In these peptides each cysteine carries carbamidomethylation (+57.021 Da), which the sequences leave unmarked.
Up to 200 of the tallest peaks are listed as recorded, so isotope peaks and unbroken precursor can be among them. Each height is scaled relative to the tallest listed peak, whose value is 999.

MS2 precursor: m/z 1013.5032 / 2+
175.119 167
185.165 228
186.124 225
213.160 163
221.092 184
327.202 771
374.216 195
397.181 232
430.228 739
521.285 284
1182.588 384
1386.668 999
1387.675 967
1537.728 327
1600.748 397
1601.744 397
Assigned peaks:
mz,ion
175.12,y1
185.17,a2
213.16,b2
327.20,b3
374.22,y3
521.29,y4
1182.59,y10
1600.75,y14
1601.74,y14+i
Candidate sequences:
1. IVNVGDVM(ox)QDSALFFAQR | fairly confident, 90%
Mods: oxidation on M8 | Chemical formula: C89H140N24O28S | Calculated mass: 2024.9990 Da | Matched intensity: 45% | Bonds covered: 7 of 17 | Taxon: Pseudomonas aeruginosa | Order taken from the database: I1-V2, G5-M8, Q9-F14, A16-Q17

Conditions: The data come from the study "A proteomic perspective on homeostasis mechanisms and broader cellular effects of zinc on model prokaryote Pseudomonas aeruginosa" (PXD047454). Sample from Pseudomonas aeruginosa PAO1. Proteins were subjected to digestion with trypsin. Instrument for these spectra: Q Exactive.